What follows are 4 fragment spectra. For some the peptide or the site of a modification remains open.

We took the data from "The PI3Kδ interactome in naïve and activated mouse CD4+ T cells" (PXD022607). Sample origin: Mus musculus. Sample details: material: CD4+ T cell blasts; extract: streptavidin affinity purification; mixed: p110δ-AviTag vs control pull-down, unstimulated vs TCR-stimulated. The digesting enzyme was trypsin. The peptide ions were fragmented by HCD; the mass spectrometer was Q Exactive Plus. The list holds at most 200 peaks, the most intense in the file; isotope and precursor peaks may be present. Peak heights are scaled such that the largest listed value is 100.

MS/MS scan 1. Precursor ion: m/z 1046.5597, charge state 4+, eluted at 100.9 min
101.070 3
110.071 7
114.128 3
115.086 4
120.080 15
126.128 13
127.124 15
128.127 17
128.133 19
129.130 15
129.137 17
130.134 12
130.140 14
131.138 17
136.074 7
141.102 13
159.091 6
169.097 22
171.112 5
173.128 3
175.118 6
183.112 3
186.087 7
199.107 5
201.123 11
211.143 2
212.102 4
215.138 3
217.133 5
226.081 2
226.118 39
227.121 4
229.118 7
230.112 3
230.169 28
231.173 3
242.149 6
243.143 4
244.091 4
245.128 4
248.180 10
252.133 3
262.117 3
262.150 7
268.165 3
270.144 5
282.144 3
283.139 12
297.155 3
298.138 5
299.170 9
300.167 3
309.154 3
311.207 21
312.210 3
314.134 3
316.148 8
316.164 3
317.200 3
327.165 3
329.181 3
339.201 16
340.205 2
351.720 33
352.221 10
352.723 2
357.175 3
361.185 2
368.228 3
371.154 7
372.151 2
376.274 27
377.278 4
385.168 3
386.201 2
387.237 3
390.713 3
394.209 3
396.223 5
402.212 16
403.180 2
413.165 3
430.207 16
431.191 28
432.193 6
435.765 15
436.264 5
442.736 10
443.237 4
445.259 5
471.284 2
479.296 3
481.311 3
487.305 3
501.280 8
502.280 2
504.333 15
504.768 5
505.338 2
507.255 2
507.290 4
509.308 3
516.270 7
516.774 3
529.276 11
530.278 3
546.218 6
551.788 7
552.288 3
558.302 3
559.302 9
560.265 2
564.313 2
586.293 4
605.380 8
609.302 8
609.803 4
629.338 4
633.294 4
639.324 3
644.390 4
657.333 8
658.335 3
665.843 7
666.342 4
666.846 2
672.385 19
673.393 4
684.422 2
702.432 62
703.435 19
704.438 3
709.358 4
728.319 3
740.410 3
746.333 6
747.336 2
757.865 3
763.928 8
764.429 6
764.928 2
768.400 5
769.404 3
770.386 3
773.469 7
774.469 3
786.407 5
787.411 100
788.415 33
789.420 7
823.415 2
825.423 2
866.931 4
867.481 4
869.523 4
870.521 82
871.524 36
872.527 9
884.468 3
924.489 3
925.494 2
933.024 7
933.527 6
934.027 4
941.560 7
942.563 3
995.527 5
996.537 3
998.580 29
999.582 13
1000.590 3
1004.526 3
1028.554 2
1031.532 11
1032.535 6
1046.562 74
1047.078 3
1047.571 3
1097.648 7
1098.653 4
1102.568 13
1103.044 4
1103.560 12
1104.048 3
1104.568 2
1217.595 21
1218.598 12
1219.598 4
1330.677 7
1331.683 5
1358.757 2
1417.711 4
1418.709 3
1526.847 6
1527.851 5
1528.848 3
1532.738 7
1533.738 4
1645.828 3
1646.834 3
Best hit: [+229.1629]-SQNLDPFADLSDLSSSLQGLPAGLPAGGFVGAPAPTQK[+229.1629] at M+1
ID confidence: very strong, 99%
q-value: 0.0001; Protein's organism: Mus musculus; Observed mass: 4182.210 Da (M+1 peak)
Annotation: y1 (376.274) | y2 (504.333) | y3 (605.380) | y4 (702.432) | y4^2 (351.720) | y5 (773.469) | y5^2 (387.237) | y6 (870.521) | y6^2 (435.765) | y7 (941.560) | y7^2 (471.284) | y8 (998.580) | y9 (1097.648) | y12 (1358.757) | y14 (1526.847) | y14^2 (763.928) | y18^2 (933.024) | b1 (317.200) | b2 (445.259) | b3 (559.302) | b4 (672.385) | b5 (787.411) | b6 (884.468) | b7 (1031.532) | b8 (1102.568) | b9 (1217.595) | b10 (1330.677) | b11 (1417.711) | b12 (1532.738) | b13 (1645.828) | y2-NH3 (487.305) | y4-H2O (684.422) | b5-NH3 (770.386) | a4 (644.390) | PA-CO internal (141.102) | PA internal (169.097) | GL internal (171.112) | LS-CO internal (173.128) | LS-H2O internal (183.112) | QG internal (186.087) | PT internal (199.107) | LS internal (201.123) | LP internal (211.143) | TQ-H2O internal (212.102) | PF-CO internal (217.133) | PAG internal (226.118) | LD internal (229.118) | TQ internal (230.112) | LQ internal (242.149) | PF internal (245.128) | APT-H2O internal (252.133) | GGF internal (262.117) | GLP internal (268.165) | APT internal (270.144) | PAGG internal (283.139) | GAPA internal (297.155) | DLS-H2O internal (298.138) | LQG internal (299.170) | PTQ-H2O internal (309.154) | DLS internal (316.148) | PFA internal (316.164) | PTQ internal (327.165) | SLQ internal (329.181) | GLPA internal (339.201) | GGFV internal (361.185) | SLQG internal (386.201) | QGLP internal (396.223) | SDLS internal (403.180) | PAGGF internal (430.207) | DPFA internal (431.191) | PAGLPA internal (507.290) | PAGGFV internal (529.276) | imm Q (101.070) | imm F (120.080) | whole tag (230.169) | tag reporter (126.128) | tag reporter (127.124) | tag reporter (128.127) | tag reporter (128.133) | tag reporter (129.130) | tag reporter (129.137) | tag reporter (130.134) | tag reporter (130.140) | tag reporter (131.138) | PAG internal iso1 (227.121) | whole tag iso1 (231.173) | GLPA internal iso1 (340.205) | y4^2 iso1 (352.221) | y4^2 iso2 (352.723) | y1 iso1 (377.278) | DPFA internal iso1 (432.193) | y6^2 iso1 (436.264) | y2 iso1 (505.338) | PAGGFV internal iso1 (530.278) | b4 iso1 (673.393) | y4 iso1 (703.435) | y4 iso2 (704.438) | y14^2 iso1 (764.429) | y14^2 iso2 (764.928) | y5 iso1 (774.469) | b5 iso1 (788.415) | b5 iso2 (789.420) | y6 iso1 (871.524) | y6 iso2 (872.527) | y18^2 iso1 (933.527) | y18^2 iso2 (934.027) | y7 iso1 (942.563) | y8 iso1 (999.582) | y8 iso2 (1000.590) | b7 iso1 (1032.535) | y9 iso1 (1098.653) | b9 iso1 (1218.598) | b9 iso2 (1219.598) | b10 iso1 (1331.683) | b11 iso1 (1418.709) | y14 iso1 (1527.851) | y14 iso2 (1528.848) | b12 iso1 (1533.738) | b13 iso1 (1646.834)

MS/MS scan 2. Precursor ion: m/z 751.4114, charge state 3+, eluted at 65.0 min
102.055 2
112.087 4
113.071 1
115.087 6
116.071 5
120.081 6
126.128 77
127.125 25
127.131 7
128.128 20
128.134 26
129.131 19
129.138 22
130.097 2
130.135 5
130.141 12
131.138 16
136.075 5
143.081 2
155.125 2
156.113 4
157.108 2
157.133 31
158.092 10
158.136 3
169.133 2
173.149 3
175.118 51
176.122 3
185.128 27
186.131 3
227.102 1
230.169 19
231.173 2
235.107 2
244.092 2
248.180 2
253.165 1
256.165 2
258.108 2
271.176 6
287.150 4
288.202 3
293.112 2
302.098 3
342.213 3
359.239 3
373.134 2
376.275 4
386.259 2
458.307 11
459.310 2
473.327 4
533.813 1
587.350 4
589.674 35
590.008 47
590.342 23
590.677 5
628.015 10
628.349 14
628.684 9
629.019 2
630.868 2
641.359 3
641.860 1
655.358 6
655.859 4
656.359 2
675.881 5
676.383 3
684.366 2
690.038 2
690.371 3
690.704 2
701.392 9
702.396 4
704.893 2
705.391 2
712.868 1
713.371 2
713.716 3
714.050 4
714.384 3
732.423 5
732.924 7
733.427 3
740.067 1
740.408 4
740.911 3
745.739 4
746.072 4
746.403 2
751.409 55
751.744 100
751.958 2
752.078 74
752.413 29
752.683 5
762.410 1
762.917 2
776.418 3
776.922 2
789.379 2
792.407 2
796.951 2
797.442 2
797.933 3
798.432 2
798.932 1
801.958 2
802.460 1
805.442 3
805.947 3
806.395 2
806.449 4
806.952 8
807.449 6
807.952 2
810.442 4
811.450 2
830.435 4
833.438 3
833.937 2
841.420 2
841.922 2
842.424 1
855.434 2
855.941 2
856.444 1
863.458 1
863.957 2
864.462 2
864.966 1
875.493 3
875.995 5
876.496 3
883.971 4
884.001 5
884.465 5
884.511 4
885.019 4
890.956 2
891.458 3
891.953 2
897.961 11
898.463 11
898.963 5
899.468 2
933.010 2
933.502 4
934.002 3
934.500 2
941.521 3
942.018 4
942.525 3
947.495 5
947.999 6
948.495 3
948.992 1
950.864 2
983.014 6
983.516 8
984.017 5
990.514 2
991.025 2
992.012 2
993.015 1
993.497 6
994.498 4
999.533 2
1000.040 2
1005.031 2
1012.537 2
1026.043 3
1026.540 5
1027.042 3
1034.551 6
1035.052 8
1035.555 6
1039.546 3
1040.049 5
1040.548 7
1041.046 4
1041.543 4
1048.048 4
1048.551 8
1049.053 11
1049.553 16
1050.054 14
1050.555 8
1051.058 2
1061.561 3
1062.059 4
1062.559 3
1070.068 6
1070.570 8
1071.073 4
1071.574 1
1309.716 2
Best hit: LAADDFRLK[+229.1629]YENEVALR
ID confidence: very strong, 99%
Precursor error: -1.8 ppm; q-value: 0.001; Protein's organism: Homo sapiens; Observed mass: 2251.212 Da
Annotation: y1 (175.118) | y2 (288.202) | y3 (359.239) | y4 (458.307) | y5 (587.350) | y6 (701.392) | y7 (830.435) | y8 (993.497) | y9^2 (675.881) | y10^2 (732.423) | y12^2 (884.001) | y13^2 (941.521) | y15^2 (1034.551) | y15^3 (690.038) | y16^2 (1070.068) | y16^3 (713.716) | b2 (185.128) | b3 (256.165) | b7 (789.379) | b11^2 (776.418) | b12^2 (833.438) | b13^2 (897.961) | b14^2 (947.495) | b15^2 (983.014) | b16^2 (1039.546) | y1-H2O (157.108) | y1-NH3 (158.092) | y2-NH3 (271.176) | y3-NH3 (342.213) | y6-NH3 (684.366) | y11-NH3^2 (801.958) | y12-NH3^2 (875.493) | y13-NH3^2 (933.010) | y14-NH3^2 (990.514) | y15-NH3^2 (1026.043) | y16-NH3^2 (1061.561) | b8-H2O (884.465) | a2 (157.133) | prec-NH3^3 (745.739) | prec^3 (751.409) | AA-CO internal (115.087) | AA internal (143.081) | EN internal (244.092) | AAD internal (258.108) | YE internal (293.112) | ADD internal (302.098) | ENE internal (373.134) | imm E (102.055) | imm R-NH3 (112.087) | imm F (120.081) | imm Y (136.075) | whole tag (230.169) | tag reporter (126.128) | tag reporter (127.125) | tag reporter (127.131) | tag reporter (128.128) | tag reporter (128.134) | tag reporter (129.131) | tag reporter (129.138) | tag reporter (130.135) | tag reporter (130.141) | tag reporter (131.138) | a2 iso1 (158.136) | y1 iso1 (176.122) | b2 iso1 (186.131) | whole tag iso1 (231.173) | y4 iso1 (459.310) | y9^2 iso1 (676.383) | y15^3 iso1 (690.371) | y15^3 iso2 (690.704) | y6 iso1 (702.396) | y16^3 iso1 (714.050) | y16^3 iso2 (714.384) | y10^2 iso1 (732.924) | y10^2 iso2 (733.427) | prec-NH3^3 iso1 (746.072) | prec-NH3^3 iso2 (746.403) | prec^3 iso1 (751.744) | prec^3 iso2 (752.078) | prec^3 iso3 (752.413) | b11^2 iso1 (776.922) | y11-NH3^2 iso1 (802.460) | b12^2 iso1 (833.937) | y12-NH3^2 iso1 (875.995) | y12-NH3^2 iso2 (876.496) | b13^2 iso1 (898.463) | b13^2 iso2 (898.963) | b13^2 iso3 (899.468) | y13^2 iso1 (942.018) | y13^2 iso2 (942.525) | b14^2 iso1 (947.999) | b14^2 iso2 (948.495) | b14^2 iso3 (948.992) | b15^2 iso1 (983.516) | b15^2 iso2 (984.017) | y8 iso1 (994.498) | y15-NH3^2 iso1 (1026.540) | y15-NH3^2 iso2 (1027.042) | y15^2 iso1 (1035.052) | y15^2 iso2 (1035.555) | b16^2 iso1 (1040.049) | b16^2 iso2 (1040.548) | b16^2 iso3 (1041.046) | y16-NH3^2 iso1 (1062.059) | y16-NH3^2 iso2 (1062.559) | y16^2 iso1 (1070.570) | y16^2 iso2 (1071.073) | y16^2 iso3 (1071.574)

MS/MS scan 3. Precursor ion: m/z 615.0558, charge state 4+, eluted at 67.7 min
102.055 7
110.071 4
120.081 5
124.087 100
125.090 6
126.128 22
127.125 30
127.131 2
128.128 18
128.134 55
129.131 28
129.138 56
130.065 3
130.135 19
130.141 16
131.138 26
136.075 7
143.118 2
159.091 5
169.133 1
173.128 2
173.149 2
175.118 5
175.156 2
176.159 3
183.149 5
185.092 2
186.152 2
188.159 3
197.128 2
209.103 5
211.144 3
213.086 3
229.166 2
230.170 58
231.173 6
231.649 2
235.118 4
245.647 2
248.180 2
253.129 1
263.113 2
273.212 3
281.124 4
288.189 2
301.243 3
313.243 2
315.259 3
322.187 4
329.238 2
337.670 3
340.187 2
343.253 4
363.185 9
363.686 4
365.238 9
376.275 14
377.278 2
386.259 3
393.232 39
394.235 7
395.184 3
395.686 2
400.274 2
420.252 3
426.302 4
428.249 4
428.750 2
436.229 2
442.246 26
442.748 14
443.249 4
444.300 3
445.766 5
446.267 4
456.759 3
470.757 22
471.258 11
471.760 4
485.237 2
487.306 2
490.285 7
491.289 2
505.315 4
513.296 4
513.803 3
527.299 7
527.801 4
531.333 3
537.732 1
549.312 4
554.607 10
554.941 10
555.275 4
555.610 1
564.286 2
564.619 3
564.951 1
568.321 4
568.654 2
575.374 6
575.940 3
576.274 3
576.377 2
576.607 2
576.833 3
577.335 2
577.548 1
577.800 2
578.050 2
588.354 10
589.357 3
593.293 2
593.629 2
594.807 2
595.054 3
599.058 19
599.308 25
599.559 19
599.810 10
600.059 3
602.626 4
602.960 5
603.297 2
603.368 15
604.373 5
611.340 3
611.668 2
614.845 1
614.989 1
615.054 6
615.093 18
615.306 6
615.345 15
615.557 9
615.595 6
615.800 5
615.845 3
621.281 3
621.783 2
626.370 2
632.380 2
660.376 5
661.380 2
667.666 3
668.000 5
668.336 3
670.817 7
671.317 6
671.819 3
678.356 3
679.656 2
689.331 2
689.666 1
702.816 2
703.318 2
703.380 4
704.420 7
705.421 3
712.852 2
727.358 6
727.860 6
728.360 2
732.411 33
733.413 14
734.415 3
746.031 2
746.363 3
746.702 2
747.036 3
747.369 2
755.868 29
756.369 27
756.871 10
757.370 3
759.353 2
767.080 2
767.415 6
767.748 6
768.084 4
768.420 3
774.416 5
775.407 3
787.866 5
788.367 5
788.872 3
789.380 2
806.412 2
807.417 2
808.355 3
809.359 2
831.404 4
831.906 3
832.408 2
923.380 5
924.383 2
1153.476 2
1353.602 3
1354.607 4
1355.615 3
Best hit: [+229.1629]-YPIEHGIITNWDDM[+15.9949]EK[+229.1629] + a sodium ion in place of a proton (+21.982 Da) (site open)
ID confidence: strong, 90%
Observed mass: 2456.194 Da
Annotation: y1 (376.275) | y2 (527.299) | y3^2 (337.670) | y4^2 (395.184) | y12^3 (575.940) | b1 (393.232) | b2 (490.285) | b3 (603.368) | b4 (732.411) | b8^2 (576.833) | y4-CH4SO^2 (363.185) | a1 (365.238) | a3 (575.374) | a4 (704.420) | prec-CH4SO^4 (599.058) | prec^4 (615.054) | PIE internal (340.187) | imm E (102.055) | imm H (110.071) | imm Y (136.075) | imm W (159.091) | whole tag (230.170) | tag reporter (126.128) | tag reporter (127.125) | tag reporter (127.131) | tag reporter (128.128) | tag reporter (128.134) | tag reporter (129.131) | tag reporter (129.138) | tag reporter (130.135) | tag reporter (130.141) | tag reporter (131.138) | whole tag iso1 (231.173) | y4-CH4SO^2 iso1 (363.686) | y1 iso1 (377.278) | b1 iso1 (394.235) | y4^2 iso1 (395.686) | b2 iso1 (491.289) | y12^3 iso1 (576.274) | a3 iso1 (576.377) | y12^3 iso2 (576.607) | b8^2 iso1 (577.335) | prec-CH4SO^4 iso1 (599.308) | prec-CH4SO^4 iso2 (599.559) | prec-CH4SO^4 iso3 (599.810) | b3 iso1 (604.373) | prec^4 iso1 (615.306) | prec^4 iso2 (615.557) | a4 iso1 (705.421) | b4 iso1 (733.413) | b4 iso2 (734.415)

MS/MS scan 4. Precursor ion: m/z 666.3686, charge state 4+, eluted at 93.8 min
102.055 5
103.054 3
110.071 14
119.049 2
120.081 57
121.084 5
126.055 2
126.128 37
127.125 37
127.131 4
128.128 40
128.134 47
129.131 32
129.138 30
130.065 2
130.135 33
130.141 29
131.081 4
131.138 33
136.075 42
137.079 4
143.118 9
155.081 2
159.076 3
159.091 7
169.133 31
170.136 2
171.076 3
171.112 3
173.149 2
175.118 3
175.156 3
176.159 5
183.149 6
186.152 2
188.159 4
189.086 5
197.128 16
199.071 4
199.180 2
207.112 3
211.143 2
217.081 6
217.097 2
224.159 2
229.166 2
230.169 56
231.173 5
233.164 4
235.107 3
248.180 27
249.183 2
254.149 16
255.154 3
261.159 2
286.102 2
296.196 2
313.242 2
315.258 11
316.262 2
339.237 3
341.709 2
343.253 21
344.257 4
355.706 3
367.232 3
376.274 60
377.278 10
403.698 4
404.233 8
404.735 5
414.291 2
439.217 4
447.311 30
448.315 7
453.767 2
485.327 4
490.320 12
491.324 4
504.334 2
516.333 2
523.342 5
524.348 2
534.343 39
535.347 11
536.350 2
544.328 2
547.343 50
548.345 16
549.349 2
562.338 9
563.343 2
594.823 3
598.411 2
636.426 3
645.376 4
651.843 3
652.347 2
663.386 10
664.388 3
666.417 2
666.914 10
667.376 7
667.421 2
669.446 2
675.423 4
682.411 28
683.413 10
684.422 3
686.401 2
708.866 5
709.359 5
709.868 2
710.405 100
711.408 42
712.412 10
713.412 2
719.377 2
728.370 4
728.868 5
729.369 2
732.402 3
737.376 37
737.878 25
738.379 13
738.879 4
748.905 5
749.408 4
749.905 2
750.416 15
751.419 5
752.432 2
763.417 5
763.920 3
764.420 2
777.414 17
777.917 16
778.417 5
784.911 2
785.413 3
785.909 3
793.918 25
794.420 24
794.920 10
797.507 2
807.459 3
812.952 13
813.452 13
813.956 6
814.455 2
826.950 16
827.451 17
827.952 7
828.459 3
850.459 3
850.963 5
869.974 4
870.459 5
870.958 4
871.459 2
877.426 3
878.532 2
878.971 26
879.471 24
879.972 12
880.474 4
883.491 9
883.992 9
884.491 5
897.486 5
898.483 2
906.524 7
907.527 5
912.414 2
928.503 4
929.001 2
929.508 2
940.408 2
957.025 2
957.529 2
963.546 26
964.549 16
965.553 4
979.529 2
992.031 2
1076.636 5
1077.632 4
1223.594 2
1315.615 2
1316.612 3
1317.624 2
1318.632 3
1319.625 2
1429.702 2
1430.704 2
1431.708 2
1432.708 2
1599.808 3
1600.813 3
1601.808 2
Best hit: unassigned
Observed mass: 2661.445 Da